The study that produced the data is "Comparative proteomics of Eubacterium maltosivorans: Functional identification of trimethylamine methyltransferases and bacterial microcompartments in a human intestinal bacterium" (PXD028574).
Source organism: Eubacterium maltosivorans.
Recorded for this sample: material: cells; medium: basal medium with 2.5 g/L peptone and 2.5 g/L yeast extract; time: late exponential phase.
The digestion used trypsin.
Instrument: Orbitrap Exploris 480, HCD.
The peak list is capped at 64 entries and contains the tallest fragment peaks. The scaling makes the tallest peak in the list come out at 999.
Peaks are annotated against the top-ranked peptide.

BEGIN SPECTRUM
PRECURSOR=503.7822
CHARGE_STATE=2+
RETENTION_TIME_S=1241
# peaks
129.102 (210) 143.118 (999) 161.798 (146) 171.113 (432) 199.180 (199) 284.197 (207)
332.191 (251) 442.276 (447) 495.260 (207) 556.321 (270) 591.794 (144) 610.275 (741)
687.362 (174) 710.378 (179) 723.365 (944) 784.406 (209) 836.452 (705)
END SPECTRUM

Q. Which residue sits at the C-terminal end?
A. Lysine, written K.

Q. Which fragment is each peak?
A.
332.19  y3
495.26  y4
610.28  y5
723.37  y6
836.45  y7
171.11  b2
284.20  b3
129.10  y1-18
143.12  a2

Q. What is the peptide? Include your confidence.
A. GIIIDYNAK [99%]

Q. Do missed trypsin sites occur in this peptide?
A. No missed cleavages.

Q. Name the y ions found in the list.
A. y3, y4, y5, y6 and y7.